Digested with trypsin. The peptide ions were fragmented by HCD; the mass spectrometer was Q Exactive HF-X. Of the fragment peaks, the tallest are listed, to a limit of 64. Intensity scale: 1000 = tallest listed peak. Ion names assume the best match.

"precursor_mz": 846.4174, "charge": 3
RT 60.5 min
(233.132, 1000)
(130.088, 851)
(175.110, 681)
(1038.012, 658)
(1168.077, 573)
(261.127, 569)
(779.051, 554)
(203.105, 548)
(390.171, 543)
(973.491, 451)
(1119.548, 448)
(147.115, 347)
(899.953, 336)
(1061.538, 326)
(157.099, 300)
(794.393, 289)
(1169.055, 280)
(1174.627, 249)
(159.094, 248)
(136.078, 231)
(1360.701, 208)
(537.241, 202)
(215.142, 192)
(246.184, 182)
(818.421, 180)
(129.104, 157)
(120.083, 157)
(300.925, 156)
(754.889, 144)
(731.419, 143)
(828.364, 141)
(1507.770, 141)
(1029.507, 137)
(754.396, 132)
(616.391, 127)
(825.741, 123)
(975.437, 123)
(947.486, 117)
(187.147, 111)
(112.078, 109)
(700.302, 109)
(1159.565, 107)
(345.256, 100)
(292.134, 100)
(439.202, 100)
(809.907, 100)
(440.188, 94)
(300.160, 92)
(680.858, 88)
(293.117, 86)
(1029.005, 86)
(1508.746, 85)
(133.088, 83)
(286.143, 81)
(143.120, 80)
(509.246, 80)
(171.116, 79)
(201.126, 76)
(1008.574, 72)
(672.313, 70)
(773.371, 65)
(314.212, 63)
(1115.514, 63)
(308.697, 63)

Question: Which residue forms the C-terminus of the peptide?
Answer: Lysine (K).

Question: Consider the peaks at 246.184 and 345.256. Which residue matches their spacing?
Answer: gap=99.072; residue=valine (V); residue mass=99.068

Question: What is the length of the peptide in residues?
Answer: The peptide is 20 residues long.

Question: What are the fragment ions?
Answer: 147.115 (y(1)); 246.184 (y(2)); 345.256 (y(3)); 616.391 (y(5)); 308.697 (y(5)^2+); 731.419 (y(6)); 947.486 (y(8)); 1061.538 (y(9)); 1174.627 (y(10)); 1360.701 (y(11)); 680.858 (y(11)^2+); 1507.770 (y(12)); 754.396 (y(12)^2+); 818.421 (y(13)^2+); 899.953 (y(14)^2+); 973.491 (y(15)^2+); 1038.012 (y(16)^2+); 1119.548 (y(17)^2+); 1168.077 (y(18)^2+); 779.051 (y(18)^3+); 203.105 (b(2)); 300.160 (b(3)); 129.104 (y(1)-18); 130.088 (y(1)-17); 809.907 (y(13)-17^2+); 1029.005 (y(16)-18^2+); 1029.507 (y(16)-17^2+); 1159.565 (y(18)-17^2+); 175.110 (a(2)); 233.132 (int PY-28); 261.127 (int PY); 292.134 (int YQ); 293.117 (int YE); 390.171 (int PYE); 439.202 (int FYQ); 440.188 (int YEF); 537.241 (int PYEF); 828.364 (int PYEFYQ); 120.083 (immonium F); 136.078 (immonium Y); 159.094 (immonium W)

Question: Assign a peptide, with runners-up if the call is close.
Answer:
* TTPYEFYQFWLNTDDRDVVK, 99%